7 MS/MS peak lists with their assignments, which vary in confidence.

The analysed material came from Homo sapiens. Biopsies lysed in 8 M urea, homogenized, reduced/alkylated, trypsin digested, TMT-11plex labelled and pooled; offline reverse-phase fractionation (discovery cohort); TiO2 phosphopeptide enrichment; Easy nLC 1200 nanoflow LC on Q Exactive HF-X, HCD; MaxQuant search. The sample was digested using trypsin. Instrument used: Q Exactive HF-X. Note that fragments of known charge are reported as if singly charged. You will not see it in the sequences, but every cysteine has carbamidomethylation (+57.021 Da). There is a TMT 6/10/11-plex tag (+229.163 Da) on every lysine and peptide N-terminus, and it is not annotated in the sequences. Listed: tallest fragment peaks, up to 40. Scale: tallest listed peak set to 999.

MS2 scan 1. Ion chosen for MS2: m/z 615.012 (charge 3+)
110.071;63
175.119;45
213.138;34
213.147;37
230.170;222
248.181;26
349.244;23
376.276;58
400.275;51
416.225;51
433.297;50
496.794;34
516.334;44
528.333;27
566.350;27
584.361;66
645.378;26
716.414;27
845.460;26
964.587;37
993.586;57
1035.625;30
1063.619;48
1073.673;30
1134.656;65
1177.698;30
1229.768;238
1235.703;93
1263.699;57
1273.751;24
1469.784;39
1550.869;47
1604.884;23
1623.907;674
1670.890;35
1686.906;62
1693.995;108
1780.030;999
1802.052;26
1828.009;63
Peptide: FEKEAAEM(ox)GK
Reliability: 0.90
Peaks accounted for: 230.170 = intact tag; 1235.703 = a7; 1134.656 = b6; 376.276 = y1; 1263.699 = b7; 433.297 = y2; 1063.619 = b5; 516.334 = y3-CH4SO; 496.794 = b4^2; 1035.625 = a5; 716.414 = y5-CH4SO; 645.378 = y4-CH4SO; 1273.751 = y8-CH4SO; 349.244 = a1

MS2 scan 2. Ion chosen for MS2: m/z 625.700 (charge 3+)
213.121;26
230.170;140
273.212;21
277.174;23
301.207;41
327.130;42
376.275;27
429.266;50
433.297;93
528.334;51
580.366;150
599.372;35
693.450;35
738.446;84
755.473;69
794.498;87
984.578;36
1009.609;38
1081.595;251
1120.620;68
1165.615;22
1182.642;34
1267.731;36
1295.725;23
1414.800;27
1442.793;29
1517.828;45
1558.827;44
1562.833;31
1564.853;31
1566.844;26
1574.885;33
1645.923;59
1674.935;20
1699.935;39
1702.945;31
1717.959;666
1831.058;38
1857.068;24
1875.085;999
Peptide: AQVARPGGDTIFGK
Reliability: 0.99
Peaks accounted for: 1875.085 = prec; 1081.595 = b9; 580.366 = y3; 230.170 = intact tag; 433.297 = y2; 794.498 = y5; 738.446 = b5-NH3; 755.473 = b5; 1120.620 = y9; 528.334 = b3; 429.266 = b2; 327.130 = int. PGGD; 301.207 = b1; 1267.731 = a11; 599.372 = b4; 693.450 = y4; 1182.642 = b10; 1574.885 = y13; 1442.793 = b12; 376.275 = y1; 1414.800 = a12; 1295.725 = b11; 1165.615 = b10-NH3; 273.212 = a1

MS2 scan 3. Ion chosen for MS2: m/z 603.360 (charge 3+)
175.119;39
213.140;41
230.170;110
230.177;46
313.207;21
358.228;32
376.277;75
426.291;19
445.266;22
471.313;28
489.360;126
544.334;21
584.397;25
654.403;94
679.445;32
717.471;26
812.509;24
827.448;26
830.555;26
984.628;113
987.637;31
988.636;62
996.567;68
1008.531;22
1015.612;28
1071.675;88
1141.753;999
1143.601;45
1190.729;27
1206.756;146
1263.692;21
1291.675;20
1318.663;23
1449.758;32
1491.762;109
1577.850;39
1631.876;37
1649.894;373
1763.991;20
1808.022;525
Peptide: QLLLDTTDKFR
Reliability: 0.90
Peaks accounted for: 230.170 = intact tag; 996.567 = y6; 175.119 = y1; 679.445 = y3; 358.228 = b1; 471.313 = b2; 584.397 = b3; 812.509 = b5

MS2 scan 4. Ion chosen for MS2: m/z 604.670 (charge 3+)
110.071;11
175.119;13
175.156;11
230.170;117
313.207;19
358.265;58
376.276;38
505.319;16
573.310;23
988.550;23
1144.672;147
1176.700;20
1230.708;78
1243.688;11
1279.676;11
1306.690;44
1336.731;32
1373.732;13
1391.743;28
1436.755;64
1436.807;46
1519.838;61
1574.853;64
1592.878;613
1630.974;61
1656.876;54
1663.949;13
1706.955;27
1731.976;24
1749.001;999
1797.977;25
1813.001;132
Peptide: M(ox)VCANKEEK
Reliability: 0.90
Peaks accounted for: 230.170 = intact tag; 358.265 = y1-H2O; 376.276 = y1; 1336.731 = y7; 1176.700 = y6; 505.319 = y2; 1243.688 = b7-CH4SO

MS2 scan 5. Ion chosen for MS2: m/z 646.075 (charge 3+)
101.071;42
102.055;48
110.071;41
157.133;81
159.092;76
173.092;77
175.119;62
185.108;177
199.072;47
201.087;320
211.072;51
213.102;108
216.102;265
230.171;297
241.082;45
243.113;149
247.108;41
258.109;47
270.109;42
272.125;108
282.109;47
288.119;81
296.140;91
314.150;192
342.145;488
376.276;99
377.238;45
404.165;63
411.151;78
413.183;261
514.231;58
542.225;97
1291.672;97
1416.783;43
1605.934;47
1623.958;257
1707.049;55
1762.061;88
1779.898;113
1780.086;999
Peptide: EKLENMKK
Reliability: 0.60
Peaks accounted for: 230.171 = intact tag; 376.276 = y1; 102.055 = immonium E

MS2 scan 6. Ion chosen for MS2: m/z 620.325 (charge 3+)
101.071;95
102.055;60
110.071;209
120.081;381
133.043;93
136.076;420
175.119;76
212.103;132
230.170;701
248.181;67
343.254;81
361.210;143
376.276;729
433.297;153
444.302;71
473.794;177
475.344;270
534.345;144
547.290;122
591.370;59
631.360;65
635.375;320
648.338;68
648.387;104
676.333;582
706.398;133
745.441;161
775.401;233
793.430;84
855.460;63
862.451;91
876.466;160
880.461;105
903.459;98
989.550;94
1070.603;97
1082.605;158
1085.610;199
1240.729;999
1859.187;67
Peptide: MWEVQTGYCVK
Reliability: 0.99
Peaks accounted for: 376.276 = y1; 230.170 = intact tag; 676.333 = b3; 136.076 = immonium Y; 635.375 = y3; 475.344 = y2; 775.401 = b4; 361.210 = b1; 547.290 = b2; 903.459 = b5; 101.071 = immonium Q; 133.043 = immonium C(cam); 648.338 = a3; 855.460 = y5; 102.055 = immonium E

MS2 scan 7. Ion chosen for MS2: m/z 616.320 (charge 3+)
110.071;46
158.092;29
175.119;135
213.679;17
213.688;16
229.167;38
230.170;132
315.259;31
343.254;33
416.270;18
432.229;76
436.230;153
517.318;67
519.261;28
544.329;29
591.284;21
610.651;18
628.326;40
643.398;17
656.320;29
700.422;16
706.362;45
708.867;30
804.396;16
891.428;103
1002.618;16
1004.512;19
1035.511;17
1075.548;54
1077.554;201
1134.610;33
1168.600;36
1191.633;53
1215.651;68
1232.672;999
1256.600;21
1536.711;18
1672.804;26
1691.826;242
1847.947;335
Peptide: SDSHGPKEDGGFR
Reliability: 0.99
Peaks accounted for: 436.230 = y4; 175.119 = y1; 230.170 = intact tag; 432.229 = b2; 1191.633 = y9; 110.071 = immonium H; 706.362 = b9^2; 628.326 = a4; 1134.610 = y8; 158.092 = y1-NH3; 656.320 = b4; 519.261 = b3